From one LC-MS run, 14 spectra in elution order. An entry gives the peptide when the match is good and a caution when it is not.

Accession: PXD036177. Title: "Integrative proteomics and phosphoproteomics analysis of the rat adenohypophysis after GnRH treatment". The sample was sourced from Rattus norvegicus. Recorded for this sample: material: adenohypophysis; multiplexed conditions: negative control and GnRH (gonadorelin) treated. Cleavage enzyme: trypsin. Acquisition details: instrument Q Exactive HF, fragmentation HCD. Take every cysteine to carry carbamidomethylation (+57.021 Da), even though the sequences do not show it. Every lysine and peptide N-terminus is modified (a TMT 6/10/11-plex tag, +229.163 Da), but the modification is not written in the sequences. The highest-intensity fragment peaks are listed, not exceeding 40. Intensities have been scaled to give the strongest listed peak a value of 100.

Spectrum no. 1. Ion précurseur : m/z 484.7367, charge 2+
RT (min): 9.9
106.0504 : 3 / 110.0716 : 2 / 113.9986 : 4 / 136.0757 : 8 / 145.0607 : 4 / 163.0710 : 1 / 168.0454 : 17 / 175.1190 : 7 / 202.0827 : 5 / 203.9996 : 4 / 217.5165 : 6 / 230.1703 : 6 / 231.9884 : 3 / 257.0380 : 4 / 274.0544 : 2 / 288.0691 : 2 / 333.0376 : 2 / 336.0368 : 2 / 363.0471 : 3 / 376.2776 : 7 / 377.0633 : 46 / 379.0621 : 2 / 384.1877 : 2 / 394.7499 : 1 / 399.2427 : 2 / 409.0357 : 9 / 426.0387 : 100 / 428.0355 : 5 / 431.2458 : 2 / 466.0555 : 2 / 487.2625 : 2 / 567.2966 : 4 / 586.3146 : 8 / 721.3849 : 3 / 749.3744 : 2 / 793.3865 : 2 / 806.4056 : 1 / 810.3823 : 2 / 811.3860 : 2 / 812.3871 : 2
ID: NQGGYGGS, 70%
Explained peaks:
mz,ion
106.0504,y1
136.0757,Imm-Y
145.0607,y2-H2O
163.0710,y2
202.0827,y3-H2O
230.1703,tag ion
586.3146,b4
721.3849,a5
749.3744,b5
806.4056,b6

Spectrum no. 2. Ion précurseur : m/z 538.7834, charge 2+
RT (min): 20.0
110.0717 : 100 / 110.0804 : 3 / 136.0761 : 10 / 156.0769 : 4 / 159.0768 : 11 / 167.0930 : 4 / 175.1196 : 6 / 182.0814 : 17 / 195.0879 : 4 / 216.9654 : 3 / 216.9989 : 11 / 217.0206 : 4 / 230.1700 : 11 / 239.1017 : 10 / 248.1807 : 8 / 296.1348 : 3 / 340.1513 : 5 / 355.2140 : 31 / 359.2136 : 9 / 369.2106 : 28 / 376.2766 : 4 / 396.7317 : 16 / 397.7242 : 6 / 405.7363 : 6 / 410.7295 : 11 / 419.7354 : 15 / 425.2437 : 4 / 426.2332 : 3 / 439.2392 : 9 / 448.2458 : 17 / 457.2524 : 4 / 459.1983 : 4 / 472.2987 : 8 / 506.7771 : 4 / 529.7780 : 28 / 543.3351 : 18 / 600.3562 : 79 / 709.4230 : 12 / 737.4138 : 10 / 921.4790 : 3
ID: ELAGHTGY, 99%
Explained peaks:
mz,ion
110.0717,Imm-H
136.0761,Imm-Y
159.0768,internal TG
167.0930,internal GH-CO
182.0814,y1
195.0879,internal GH
230.1700,tag ion
239.1017,y2
296.1348,internal GHT
340.1513,y3
359.2136,b1
369.2106,b5++
410.7295,b6-H2O++
419.7354,b6++
439.2392,b7-H2O++
448.2458,b7++
459.1983,y4-H2O
472.2987,b2
529.7780,precursor-H2O++
543.3351,b3
600.3562,b4
709.4230,a5
737.4138,b5

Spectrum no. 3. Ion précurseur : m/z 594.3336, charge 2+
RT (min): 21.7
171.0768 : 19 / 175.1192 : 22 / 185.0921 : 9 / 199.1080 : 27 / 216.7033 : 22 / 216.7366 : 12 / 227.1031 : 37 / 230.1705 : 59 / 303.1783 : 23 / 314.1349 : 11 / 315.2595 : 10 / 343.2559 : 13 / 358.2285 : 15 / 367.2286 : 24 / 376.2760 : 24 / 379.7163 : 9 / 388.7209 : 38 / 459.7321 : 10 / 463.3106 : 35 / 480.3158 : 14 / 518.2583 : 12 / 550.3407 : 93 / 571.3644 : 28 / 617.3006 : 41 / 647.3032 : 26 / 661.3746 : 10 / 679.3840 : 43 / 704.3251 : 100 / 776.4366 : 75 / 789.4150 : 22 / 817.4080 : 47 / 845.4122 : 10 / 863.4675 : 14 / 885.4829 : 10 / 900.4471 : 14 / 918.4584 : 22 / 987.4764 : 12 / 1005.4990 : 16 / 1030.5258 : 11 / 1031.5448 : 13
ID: ILN[Deamidated]GQEQR, 50%
Explained peaks:
mz,ion
175.1192,y1
230.1705,tag ion
303.1783,y2
315.2595,a1
343.2559,b1
571.3644,b3
617.3006,y5
845.4122,y7
885.4829,b6

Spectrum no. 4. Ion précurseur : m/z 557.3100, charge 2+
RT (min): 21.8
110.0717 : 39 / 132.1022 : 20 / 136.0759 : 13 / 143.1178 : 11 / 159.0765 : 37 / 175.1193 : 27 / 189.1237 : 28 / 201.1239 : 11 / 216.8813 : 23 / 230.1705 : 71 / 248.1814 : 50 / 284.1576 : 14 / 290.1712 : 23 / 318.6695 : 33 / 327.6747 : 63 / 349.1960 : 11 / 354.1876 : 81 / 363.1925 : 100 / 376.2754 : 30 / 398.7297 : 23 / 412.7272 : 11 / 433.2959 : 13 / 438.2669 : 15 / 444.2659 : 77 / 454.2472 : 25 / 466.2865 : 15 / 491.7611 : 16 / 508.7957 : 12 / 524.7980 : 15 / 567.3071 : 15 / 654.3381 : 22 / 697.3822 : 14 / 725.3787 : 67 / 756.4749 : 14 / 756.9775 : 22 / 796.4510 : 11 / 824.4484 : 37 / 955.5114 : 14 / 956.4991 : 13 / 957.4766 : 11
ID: AHESAVTGL, 99%
Organism: Rattus norvegicus
Explained peaks:
mz,ion
110.0717,Imm-H
132.1022,y1
159.0765,internal SA
189.1237,y2
201.1239,internal VT
230.1705,tag ion
290.1712,y3
318.6695,b4-H2O++
327.6747,b4++
354.1876,b5-H2O++
363.1925,b5++
412.7272,b6++
438.2669,b2
454.2472,b7-H2O++
491.7611,b8++
567.3071,b3
654.3381,b4
697.3822,a5
725.3787,b5
796.4510,a6
824.4484,b6

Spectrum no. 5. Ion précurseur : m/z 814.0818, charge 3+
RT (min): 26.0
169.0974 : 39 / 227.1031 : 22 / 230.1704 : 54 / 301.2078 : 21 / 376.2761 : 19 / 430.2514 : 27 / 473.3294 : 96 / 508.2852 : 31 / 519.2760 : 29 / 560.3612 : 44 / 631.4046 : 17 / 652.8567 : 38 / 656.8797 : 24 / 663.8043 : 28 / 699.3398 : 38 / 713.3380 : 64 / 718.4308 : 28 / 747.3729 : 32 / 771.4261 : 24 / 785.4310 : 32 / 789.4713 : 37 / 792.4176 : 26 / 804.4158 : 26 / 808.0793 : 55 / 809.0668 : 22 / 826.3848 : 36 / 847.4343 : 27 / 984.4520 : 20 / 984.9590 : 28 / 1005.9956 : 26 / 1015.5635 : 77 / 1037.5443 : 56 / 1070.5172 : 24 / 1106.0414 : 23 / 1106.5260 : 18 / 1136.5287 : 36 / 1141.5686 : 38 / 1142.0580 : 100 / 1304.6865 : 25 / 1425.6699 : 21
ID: AETSESSGSAPAVPEASASPK and a sodium ion in place of a proton (+21.982 Da), position not fixed by the fragments, 90%
Organism: Rattus norvegicus
Explained peaks:
mz,ion
169.0974,internal AP
230.1704,tag ion
301.2078,b1
376.2761,y1
430.2514,b2
473.3294,y2
519.2760,y8++
560.3612,y3
631.4046,y4
652.8567,y11++
718.4308,y5
747.3729,b5
789.4713,y6
808.0793,precursor-H2O+++
847.4343,y16++
1005.9956,y19++
1037.5443,y8
1070.5172,y20++
1136.5287,b10

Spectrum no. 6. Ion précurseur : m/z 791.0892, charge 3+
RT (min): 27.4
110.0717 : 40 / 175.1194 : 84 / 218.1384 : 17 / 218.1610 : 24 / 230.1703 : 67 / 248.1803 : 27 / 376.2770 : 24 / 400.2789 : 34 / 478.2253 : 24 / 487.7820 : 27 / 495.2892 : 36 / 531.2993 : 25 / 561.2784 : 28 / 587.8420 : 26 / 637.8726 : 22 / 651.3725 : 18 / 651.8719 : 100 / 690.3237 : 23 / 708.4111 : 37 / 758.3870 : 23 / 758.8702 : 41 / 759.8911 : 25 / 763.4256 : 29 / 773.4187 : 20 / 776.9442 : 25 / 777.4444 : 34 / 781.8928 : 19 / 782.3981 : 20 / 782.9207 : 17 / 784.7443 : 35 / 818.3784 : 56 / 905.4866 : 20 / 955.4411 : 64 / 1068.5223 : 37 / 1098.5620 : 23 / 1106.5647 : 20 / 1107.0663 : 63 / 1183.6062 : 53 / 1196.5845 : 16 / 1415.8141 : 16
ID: EKEESLQLHQEAWER selected as M+1, 99%
Organism: Rattus norvegicus
Explained peaks:
mz,ion
110.0717,Imm-H
175.1194,y1
230.1703,tag ion
478.2253,y7++
487.7820,b4++
531.2993,b5++
561.2784,y4
587.8420,b6++
651.8719,b7++
690.3237,y5
708.4111,b8++
776.9442,b9++
777.4444,b9++ 13C
784.7443,precursor-H2O+++
818.3784,y6
905.4866,b11++
955.4411,y7
1068.5223,y8
1098.5620,b14++
1196.5845,y9
1415.8141,b8

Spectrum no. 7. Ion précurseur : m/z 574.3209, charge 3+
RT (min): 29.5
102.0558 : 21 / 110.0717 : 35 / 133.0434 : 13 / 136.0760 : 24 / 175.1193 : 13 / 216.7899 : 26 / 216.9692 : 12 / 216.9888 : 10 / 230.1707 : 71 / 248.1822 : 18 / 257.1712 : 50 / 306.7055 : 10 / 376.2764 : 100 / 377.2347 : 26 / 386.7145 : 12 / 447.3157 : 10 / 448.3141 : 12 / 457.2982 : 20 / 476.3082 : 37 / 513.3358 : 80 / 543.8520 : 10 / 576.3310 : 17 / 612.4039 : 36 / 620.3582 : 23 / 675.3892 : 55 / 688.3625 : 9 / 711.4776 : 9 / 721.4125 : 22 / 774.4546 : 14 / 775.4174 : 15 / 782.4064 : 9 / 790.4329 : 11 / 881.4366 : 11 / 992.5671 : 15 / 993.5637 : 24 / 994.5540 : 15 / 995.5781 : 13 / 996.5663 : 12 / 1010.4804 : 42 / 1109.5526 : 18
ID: NLYTCEVVHK, 99%
Explained peaks:
mz,ion
102.0558,Imm-E
110.0717,Imm-H
133.0434,Imm-C(cam)
136.0760,Imm-Y
230.1707,tag ion
257.1712,y2++
306.7055,y3++
376.2764,y1
457.2982,b2
513.3358,y2
612.4039,y3
620.3582,b3
711.4776,y4
721.4125,b4
881.4366,b5
1010.4804,b6
1109.5526,b7

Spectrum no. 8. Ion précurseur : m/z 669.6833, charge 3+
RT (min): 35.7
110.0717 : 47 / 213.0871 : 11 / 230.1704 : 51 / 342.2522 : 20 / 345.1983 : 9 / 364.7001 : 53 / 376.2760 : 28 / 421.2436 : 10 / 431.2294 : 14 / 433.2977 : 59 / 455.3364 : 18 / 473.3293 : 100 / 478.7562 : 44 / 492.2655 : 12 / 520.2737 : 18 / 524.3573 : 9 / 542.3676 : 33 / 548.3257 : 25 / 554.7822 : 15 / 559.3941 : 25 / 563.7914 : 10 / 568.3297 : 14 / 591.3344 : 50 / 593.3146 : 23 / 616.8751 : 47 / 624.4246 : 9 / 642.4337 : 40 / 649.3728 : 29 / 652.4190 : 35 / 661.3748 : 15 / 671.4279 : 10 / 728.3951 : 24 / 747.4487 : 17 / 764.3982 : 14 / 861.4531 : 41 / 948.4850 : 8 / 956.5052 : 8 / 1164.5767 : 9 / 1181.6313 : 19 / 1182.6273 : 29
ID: DFVHLDTSPDTN[Deamidated]GK selected as M+2, 90%
Organism: Rattus norvegicus
Explained peaks:
mz,ion
110.0717,Imm-H
213.0871,internal PD
230.1704,tag ion
345.1983,b1
364.7001,b4++
376.2760,y1
421.2436,b5++
431.2294,y6++
433.2977,y2
478.7562,b6++
492.2655,b2
520.2737,b7-H2O++
548.3257,y3
563.7914,b8-H2O++
591.3344,b3
649.3728,y4
728.3951,b4
764.3982,y5
861.4531,y6
948.4850,y7
956.5052,b6

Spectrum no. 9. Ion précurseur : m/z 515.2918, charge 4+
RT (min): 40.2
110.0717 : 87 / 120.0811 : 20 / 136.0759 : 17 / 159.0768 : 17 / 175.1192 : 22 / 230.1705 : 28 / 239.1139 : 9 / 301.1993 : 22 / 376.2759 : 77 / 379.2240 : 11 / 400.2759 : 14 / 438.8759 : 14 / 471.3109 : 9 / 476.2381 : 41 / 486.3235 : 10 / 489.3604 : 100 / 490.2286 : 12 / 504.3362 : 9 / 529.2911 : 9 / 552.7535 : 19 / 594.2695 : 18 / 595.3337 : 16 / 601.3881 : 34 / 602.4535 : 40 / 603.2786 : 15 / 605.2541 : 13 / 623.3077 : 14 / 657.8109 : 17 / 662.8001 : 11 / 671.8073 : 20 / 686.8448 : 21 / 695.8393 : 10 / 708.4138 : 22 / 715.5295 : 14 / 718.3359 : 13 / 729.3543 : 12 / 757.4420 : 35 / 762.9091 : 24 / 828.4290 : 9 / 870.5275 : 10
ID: MDFHTQDTHLILK selected as M+1, 90%
Explained peaks:
mz,ion
110.0717,Imm-H
120.0811,Imm-F
230.1705,tag ion
239.1139,internal HT
376.2759,y1
476.2381,b2
489.3604,y2
552.7535,b7++
594.2695,b8-H2O++
603.2786,b8++
623.3077,b3
662.8001,b9-H2O++
671.8073,b9++
715.5295,y4

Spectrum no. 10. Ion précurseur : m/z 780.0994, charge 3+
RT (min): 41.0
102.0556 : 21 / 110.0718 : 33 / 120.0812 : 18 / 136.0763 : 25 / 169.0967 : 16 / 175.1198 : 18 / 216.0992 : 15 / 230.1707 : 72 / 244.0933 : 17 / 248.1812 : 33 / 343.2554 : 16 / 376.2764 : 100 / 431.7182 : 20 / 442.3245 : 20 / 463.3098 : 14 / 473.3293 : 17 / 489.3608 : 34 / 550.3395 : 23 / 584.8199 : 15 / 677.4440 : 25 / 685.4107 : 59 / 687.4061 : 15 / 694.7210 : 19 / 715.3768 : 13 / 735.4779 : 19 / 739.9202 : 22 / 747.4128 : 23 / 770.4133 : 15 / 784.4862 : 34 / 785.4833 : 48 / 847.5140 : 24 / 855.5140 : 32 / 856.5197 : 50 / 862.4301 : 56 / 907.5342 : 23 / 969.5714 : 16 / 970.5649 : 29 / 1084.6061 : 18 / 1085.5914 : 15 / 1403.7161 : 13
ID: QM[Oxidation]ASQAPAVSTLTESTLK selected as M+1, 90%
Organism: Rattus norvegicus
Explained peaks:
mz,ion
102.0556,Imm-E
230.1707,tag ion
376.2764,y1
489.3608,y2
677.4440,y4
862.4301,b6
907.5342,y6

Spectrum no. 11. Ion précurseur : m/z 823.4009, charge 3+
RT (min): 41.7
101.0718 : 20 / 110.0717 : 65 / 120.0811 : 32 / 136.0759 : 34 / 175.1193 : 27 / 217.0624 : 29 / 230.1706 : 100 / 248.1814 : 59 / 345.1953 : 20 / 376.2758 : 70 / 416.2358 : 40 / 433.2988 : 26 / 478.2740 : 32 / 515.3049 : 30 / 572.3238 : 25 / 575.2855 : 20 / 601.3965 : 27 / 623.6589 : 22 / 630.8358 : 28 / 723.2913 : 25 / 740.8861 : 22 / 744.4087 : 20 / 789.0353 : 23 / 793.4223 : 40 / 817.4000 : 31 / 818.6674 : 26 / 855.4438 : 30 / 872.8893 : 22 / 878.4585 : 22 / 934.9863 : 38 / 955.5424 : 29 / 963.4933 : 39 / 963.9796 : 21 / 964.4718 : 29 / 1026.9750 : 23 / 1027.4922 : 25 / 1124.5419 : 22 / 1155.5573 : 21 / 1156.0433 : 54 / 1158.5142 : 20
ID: ADQQYECVAEIGEGAYGK and a sodium ion in place of a proton (+21.982 Da), position not fixed by the fragments, 20%; else MSISSYRTDISM[Oxidation]GDFRNSR, 10%
Explained peaks (top candidate):
mz,ion
101.0718,Imm-Q
136.0759,Imm-Y
230.1706,tag ion
376.2758,y1
416.2358,b2
433.2988,y2
817.4000,y13++
964.4718,b6
1026.9750,y16++

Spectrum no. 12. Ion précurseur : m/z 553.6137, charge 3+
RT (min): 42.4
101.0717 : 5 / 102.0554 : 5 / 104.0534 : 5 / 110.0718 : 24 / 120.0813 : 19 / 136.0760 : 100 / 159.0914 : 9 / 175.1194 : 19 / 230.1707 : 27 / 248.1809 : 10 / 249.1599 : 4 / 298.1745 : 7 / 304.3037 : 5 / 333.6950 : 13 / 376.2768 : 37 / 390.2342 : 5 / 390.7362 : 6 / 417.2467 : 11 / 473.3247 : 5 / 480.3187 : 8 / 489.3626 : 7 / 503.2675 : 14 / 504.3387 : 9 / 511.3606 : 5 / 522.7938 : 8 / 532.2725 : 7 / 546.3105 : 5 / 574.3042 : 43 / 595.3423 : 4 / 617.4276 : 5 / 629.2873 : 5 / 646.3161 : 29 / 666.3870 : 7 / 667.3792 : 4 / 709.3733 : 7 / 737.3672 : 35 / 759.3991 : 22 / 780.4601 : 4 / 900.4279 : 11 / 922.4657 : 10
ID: DSAAYYLNDLER, 99%
Organism: Rattus norvegicus
Explained peaks:
mz,ion
102.0554,Imm-E
136.0760,Imm-Y
175.1194,y1
230.1707,tag ion
417.2467,y3
503.2675,b3
532.2725,y4
546.3105,a4
574.3042,b4
629.2873,y5-NH3
646.3161,y5
709.3733,a5
737.3672,b5
759.3991,y6
900.4279,b6
922.4657,y7

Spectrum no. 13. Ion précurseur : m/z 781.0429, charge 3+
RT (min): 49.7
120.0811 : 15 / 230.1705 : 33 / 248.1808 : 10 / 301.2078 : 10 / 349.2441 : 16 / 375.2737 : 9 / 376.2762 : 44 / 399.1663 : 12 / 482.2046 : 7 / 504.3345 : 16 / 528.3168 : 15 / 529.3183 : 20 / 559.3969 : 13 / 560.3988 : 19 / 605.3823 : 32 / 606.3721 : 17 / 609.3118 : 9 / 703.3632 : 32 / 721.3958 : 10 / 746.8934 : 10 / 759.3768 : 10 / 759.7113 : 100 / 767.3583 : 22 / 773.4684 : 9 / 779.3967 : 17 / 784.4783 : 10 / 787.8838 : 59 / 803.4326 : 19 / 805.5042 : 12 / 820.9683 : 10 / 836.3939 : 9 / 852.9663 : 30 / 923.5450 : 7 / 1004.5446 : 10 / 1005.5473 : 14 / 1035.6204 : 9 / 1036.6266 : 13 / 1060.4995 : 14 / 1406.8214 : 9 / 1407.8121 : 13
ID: FM[Oxidation]QDPMEIFVDDETK with a sodium ion in place of a proton (+21.982 Da) (unlocalised), 40%
Explained peaks:
mz,ion
120.0811,Imm-F
230.1705,tag ion
349.2441,a1
376.2762,y1
606.3721,y3
609.3118,y8++
703.3632,b4-CH4SO
721.3958,y4
759.7113,precursor-CH4SO+++
767.3583,b4
787.8838,y11++
836.3939,y12-H2O++
1060.4995,b7-CH4SO

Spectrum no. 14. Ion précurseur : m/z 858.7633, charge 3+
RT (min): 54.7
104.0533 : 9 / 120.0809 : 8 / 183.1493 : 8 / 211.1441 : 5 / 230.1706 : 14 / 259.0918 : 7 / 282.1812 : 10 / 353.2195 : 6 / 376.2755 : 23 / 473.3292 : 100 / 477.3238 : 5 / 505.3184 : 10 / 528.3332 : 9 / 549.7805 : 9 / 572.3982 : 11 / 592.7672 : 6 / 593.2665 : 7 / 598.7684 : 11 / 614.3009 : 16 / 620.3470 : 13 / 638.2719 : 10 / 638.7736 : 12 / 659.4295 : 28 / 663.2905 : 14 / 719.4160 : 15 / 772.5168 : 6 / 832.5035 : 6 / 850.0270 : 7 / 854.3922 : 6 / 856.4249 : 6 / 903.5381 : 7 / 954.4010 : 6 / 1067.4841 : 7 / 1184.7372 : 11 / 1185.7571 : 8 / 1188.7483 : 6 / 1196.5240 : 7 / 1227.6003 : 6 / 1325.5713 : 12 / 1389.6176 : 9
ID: EELAS[Phospho]DLEEMATSSISVPK, 85%
Explained peaks:
mz,ion
104.0533,Imm-M
230.1706,tag ion
259.0918,internal EE
376.2755,y1
473.3292,y2
572.3982,y3
659.4295,y4
772.5168,y5
856.4249,b6-H3PO4
954.4010,b6
1067.4841,b7
1196.5240,b8
1227.6003,b9-H3PO4
1325.5713,b9